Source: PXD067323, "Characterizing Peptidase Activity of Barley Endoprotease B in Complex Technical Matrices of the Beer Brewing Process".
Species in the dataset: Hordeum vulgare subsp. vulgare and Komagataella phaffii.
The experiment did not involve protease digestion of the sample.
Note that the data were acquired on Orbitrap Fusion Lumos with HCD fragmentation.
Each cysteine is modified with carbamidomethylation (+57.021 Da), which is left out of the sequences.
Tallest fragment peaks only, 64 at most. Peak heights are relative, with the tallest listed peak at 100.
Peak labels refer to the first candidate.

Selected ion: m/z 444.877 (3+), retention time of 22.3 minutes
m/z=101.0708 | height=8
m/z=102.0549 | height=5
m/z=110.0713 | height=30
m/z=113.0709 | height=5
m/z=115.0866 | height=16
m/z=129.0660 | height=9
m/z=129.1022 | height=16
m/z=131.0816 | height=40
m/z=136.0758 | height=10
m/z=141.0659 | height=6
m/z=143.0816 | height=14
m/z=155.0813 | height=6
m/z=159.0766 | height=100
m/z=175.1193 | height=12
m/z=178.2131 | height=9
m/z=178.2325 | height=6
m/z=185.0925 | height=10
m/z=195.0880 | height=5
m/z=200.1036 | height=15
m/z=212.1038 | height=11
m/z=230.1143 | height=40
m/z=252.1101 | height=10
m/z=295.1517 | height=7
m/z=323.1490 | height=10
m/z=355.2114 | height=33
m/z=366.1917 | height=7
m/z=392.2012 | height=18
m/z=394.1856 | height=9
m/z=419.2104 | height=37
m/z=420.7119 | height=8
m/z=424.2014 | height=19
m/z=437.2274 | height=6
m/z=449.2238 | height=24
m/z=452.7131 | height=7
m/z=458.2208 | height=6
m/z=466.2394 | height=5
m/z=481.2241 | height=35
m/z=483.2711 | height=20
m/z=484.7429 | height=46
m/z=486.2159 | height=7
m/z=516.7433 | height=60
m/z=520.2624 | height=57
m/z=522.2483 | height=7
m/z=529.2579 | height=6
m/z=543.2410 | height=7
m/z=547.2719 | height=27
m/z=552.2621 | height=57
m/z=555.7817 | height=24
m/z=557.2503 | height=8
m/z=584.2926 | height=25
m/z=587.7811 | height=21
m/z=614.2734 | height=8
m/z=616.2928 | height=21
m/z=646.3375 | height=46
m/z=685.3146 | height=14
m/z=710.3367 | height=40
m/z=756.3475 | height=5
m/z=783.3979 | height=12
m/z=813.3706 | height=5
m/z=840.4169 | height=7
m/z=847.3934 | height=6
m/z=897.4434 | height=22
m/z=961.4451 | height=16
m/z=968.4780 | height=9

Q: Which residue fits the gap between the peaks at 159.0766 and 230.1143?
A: gap=71.0377; residue=alanine (A); residue mass=71.0371

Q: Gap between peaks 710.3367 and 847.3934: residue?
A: Taking the difference yields 137.0567, in agreement with histidine (H), residue mass 137.0589.

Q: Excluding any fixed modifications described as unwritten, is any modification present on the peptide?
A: Yes, the peptide carries oxidation on M12.

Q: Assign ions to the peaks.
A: 175.1193 y1+ +R, 419.2104 y3+ +PM[Oxidation], 547.2719 y4+ +Q, 710.3367 y5+ +Y, 847.3934 y6+ +H, 424.2014 y6++, 452.7131 y7++ +G, 961.4451 y8+ +G, 481.2241 y8++, 516.7433 y9++ +A, 552.2621 y10++ +A, 587.7811 y11++ +A, 616.2928 y12++ +G, 159.0766 b2+ +TG, 230.1143 b3+ +A, 355.2114 y3-CH4SO+, 483.2711 y4-CH4SO+, 529.2579 y4-H2O+, 646.3375 y5-CH4SO+, 783.3979 y6-CH4SO+, 392.2012 y6-CH4SO++, 840.4169 y7-CH4SO+, 420.7119 y7-CH4SO++, 897.4434 y8-CH4SO+, 449.2238 y8-CH4SO++, 968.4780 y9-CH4SO+, 484.7429 y9-CH4SO++, 520.2624 y10-CH4SO++, 555.7817 y11-CH4SO++, 584.2926 y12-CH4SO++, 141.0659 b2-H2O+, 212.1038 b3-H2O+, 131.0816 a2+, 115.0866 internal AA-CO, 129.0660 internal GA, 143.0816 internal AA, 195.0880 internal GH, 200.1036 internal GAA, 252.1101 internal GGH, 323.1490 internal AGGH, 486.2159 internal GHYQ, 101.0708 Q immonium, 110.0713 H immonium, 136.0758 Y immonium

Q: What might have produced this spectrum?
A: TGAAAGGHYQPM[Oxidation]R (prob. 99%)